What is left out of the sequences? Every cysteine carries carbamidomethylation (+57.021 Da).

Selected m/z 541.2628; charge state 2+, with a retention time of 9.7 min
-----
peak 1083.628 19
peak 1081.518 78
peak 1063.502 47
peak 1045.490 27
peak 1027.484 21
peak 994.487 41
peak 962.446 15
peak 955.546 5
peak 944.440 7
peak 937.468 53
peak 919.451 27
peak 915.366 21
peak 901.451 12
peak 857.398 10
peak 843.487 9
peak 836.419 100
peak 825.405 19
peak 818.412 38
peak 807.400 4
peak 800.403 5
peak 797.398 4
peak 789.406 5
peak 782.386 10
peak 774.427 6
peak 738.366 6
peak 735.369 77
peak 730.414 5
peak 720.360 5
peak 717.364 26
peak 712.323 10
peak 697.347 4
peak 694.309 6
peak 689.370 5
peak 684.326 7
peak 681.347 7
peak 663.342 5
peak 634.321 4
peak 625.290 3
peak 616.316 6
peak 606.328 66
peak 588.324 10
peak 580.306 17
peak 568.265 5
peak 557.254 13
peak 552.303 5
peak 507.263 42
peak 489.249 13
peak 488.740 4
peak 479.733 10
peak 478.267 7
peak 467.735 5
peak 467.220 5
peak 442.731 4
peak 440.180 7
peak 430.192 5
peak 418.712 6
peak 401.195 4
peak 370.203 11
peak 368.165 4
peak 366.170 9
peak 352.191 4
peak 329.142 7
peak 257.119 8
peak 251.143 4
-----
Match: SGTTEVHIHT
Confidence: 0.99
Calculated mass: 1080.5200 Da
Mass error: -8.3 ppm
Explained intensity: 67%
Cleavages seen: 9 of 9
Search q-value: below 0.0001
Protein's organism: Periconia digitata
Precursor neutral mass: 1080.511 Da
Stretches of unproven order: none
Peak annotations:
-----
peak 1083.628 19 ?
peak 1081.518 78 p
peak 1063.502 47 ?
peak 1045.490 27 ?
peak 1027.484 21 ?
peak 994.487 41 y9
peak 962.446 15 b9
peak 955.546 5 ?
peak 944.440 7 b9-H2O
peak 937.468 53 y8
peak 919.451 27 y8-H2O
peak 915.366 21 ?
peak 901.451 12 ?
peak 857.398 10 ?
peak 843.487 9 ?
peak 836.419 100 y7
peak 825.405 19 b8
peak 818.412 38 y7-H2O
peak 807.400 4 b8-H2O
peak 800.403 5 ?
peak 797.398 4 ?
peak 789.406 5 ?
peak 782.386 10 ?
peak 774.427 6 ?
peak 738.366 6 ?
peak 735.369 77 y6
peak 730.414 5 ?
peak 720.360 5 ?
peak 717.364 26 y6-H2O
peak 712.323 10 b7
peak 697.347 4 ?
peak 694.309 6 b7-H2O
peak 689.370 5 ?
peak 684.326 7 a7
peak 681.347 7 ?
peak 663.342 5 ?
peak 634.321 4 ?
peak 625.290 3 ?
peak 616.316 6 ?
peak 606.328 66 y5
peak 588.324 10 y5-H2O
peak 580.306 17 ?
peak 568.265 5 ?
peak 557.254 13 b6-H2O
peak 552.303 5 ?
peak 507.263 42 y4
peak 489.249 13 y4-H2O
peak 488.740 4 y9-H2O²⁺
peak 479.733 10 ?
peak 478.267 7 ?
peak 467.735 5 ?
peak 467.220 5 int TEVH
peak 442.731 4 ?
peak 440.180 7 ?
peak 430.192 5 ?
peak 418.712 6 y7²⁺
peak 401.195 4 ?
peak 370.203 11 y3
peak 368.165 4 ?
peak 366.170 9 ?
peak 352.191 4 y3-H2O
peak 329.142 7 b4-H2O
peak 257.119 8 y2
peak 251.143 4 ?
-----

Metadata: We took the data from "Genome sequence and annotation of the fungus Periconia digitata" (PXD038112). The sample analysed here came from Periconia digitata. Sample conditions: strain: Y3 (CNCM I-4278); material: mycelium. Enzyme: trypsin. Run on timsTOF Pro.